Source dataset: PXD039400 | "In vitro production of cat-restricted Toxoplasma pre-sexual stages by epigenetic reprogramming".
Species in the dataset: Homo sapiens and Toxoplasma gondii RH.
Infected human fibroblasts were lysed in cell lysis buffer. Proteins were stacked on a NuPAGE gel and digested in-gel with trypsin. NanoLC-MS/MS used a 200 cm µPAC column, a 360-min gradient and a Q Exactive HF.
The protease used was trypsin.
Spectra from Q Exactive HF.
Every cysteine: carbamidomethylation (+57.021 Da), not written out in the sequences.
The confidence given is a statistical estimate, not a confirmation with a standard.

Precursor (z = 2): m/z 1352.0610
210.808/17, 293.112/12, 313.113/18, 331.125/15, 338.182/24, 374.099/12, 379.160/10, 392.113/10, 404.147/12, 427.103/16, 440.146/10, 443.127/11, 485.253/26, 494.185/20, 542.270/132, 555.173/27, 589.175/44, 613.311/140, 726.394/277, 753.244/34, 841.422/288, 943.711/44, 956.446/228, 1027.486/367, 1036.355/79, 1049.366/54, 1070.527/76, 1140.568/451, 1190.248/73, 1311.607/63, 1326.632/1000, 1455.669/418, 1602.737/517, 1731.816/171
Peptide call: DSQYEM[Oxidation]DSEFEGELADDLAGFYR (prob. 0.99)
Modifications: oxidation on M6
Chemical formula: C116H163N27O46S
Theoretical neutral mass: 2702.0966 Da
Precursor mass error: +4.0 ppm
Share of listed intensity explained: 86%
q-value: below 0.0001
Species: Homo sapiens
Observed mass: 2702.107 Da
Marked peaks: [(338.182, "y2+"), (485.253, "y3+"), (542.270, "y4+"), (613.311, "y5+"), (726.394, "y6+"), (841.422, "y7+"), (956.446, "y8+"), (1027.486, "y9+"), (1140.568, "y10+"), (1326.632, "y12+"), (1455.669, "y13+"), (1602.737, "y14+"), (331.125, "b3+"), (494.185, "b4+"), (313.113, "b3-H2O+"), (753.244, "b6-NH3+"), (293.112, "internal YE"), (374.099, "internal EM[Oxidation]D-H2O"), (379.160, "internal SQY"), (392.113, "internal EM[Oxidation]D"), (440.146, "internal YEM[Oxidation]"), (555.173, "internal YEM[Oxidation]D")]